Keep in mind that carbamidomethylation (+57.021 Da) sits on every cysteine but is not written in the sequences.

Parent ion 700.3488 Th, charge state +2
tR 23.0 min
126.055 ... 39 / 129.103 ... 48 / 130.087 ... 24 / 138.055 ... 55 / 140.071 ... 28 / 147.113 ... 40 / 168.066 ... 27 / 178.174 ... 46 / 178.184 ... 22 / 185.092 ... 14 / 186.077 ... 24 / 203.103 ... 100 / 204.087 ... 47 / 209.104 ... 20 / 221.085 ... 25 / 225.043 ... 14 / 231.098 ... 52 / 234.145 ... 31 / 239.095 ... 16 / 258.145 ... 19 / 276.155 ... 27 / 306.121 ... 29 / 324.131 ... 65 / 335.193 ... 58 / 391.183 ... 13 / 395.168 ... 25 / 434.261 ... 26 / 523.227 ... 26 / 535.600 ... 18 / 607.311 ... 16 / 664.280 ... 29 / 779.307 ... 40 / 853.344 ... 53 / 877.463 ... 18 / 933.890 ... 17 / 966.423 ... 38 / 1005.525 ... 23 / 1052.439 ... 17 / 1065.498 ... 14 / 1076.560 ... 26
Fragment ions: 147.113 [y1] | 234.145 [y2] | 335.193 [y3] | 434.261 [y4] | 877.463 [y8] | 1005.525 [y9] | 1076.560 [y10] | 607.311 [y11^2+] | 324.131 [b3] | 395.168 [b4] | 523.227 [b5] | 853.344 [b8] | 966.423 [b9] | 1065.498 [b10] | 129.103 [y1-H2O] | 130.087 [y1-NH3] | 306.121 [b3-H2O] | 209.104 [internal-HA]
Best match: ADHAQSNEIVTSK
P(correct): 0.99
Formula: C57H94N18O23
Calculated mass: 1398.6739 Da
Share of listed intensity explained: 46%
Source protein: 480-kDa ankyrinG (Ank3, W6PPR4)
Order not shown by the fragments: A1-D2, S6-E8

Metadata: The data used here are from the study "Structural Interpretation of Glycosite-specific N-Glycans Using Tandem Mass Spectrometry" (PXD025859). Sample conditions: organism: Mus musculus; material: brain; treatment: untreated; extract: MAX glycopeptide enrichment. Protease used: trypsin. Fragment spectra were generated by HCD and measured on Orbitrap Fusion Lumos.